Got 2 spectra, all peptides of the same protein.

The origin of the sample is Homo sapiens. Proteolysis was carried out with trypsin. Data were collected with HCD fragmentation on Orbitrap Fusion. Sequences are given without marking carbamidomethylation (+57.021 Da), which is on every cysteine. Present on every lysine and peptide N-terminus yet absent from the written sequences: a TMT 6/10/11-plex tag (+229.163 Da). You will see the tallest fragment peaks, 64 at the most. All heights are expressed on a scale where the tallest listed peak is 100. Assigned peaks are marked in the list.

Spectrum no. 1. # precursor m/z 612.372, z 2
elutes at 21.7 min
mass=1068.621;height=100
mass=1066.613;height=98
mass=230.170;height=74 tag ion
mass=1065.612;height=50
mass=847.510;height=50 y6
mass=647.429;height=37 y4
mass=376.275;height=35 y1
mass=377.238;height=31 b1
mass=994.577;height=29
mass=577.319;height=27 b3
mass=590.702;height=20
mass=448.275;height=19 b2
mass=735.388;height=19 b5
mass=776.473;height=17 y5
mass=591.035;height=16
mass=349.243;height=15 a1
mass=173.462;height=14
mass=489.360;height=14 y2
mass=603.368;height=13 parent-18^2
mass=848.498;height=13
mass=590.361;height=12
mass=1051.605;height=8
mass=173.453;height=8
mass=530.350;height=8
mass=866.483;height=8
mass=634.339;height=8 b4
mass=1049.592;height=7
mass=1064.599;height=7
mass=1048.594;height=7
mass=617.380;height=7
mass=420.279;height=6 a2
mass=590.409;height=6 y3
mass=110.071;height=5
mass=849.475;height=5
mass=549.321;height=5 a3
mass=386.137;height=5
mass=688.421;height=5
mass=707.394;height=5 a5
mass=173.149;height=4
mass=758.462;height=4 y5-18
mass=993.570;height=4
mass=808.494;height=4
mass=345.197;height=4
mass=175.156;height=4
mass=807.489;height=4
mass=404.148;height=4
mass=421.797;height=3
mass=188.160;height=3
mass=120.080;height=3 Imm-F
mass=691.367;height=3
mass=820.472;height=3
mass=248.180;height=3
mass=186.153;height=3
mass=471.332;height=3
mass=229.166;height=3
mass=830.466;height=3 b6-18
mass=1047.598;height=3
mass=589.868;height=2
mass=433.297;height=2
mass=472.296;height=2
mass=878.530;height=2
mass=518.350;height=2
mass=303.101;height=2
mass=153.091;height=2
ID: FAEGTLK [confident, 99%]

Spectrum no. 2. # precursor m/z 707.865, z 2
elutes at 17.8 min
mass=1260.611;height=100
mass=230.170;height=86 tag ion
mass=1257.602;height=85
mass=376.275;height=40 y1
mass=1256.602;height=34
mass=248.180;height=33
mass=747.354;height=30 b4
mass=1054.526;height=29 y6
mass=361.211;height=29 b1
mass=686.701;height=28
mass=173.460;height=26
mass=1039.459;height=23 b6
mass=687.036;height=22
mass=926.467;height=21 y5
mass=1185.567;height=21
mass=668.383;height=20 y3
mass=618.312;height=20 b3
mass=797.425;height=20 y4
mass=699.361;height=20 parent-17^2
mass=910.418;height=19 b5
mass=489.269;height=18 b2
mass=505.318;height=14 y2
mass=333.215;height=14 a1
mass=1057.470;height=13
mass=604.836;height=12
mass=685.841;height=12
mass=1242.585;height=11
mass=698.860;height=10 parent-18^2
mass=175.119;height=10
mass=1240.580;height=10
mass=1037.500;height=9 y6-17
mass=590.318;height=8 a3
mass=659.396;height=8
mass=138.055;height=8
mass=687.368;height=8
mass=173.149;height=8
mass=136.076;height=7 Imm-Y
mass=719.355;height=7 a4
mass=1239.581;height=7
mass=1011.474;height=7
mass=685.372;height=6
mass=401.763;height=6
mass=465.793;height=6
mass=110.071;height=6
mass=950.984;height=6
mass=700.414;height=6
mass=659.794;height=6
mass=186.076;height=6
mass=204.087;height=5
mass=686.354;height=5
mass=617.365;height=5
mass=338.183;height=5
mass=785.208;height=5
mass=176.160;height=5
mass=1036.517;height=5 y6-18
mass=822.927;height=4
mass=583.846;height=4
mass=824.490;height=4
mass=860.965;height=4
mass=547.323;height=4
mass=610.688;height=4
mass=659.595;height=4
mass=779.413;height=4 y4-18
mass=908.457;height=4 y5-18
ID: MQEEYEK [confident, 99%]

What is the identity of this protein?
Cilia- and flagella-associated protein 57 (CFAP57, Q96MR6).

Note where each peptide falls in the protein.
FAEGTLK (182-188), MQEEYEK (805-811).

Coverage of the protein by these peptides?
Covered: 14 of 1250 residues = 1%.